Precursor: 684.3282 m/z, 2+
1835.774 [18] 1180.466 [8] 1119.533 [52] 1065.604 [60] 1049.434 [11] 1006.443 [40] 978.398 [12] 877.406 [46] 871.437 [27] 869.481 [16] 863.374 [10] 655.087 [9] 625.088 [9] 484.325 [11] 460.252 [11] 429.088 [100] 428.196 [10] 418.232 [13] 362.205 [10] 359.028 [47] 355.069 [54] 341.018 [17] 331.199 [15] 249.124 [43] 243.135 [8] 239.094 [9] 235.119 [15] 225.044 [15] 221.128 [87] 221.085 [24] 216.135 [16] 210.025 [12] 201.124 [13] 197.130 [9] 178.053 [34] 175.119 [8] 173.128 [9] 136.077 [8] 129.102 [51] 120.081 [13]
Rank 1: TFLEGDWTSPSK - 90%
Modified residues: none
Elemental formula: C62H90N14O21
Backbone bonds with an ion: 5 of 11
Neutral mass: 1366.642 Da
Peak assignments: Imm-F 120.08; y1-H2O 129.10; y2-H2O 216.14; a2 221.13; b2 249.12; y3 331.20; b3 362.21; y4 418.23; y8 877.41; y9 1006.44; y10 1119.53

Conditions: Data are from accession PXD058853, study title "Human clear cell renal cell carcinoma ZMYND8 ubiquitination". Taxon: Homo sapiens. Experimental condition: strain: HEK293T; material: cell lysate immunoprecipitate; genotype: overexpression of tagged ZMYND8, ubiquitin and SPOP. Digestion was done with trypsin. The spectra were recorded on LTQ Orbitrap Elite. Fragments with a clear isotope pattern were recalculated as singly charged ions.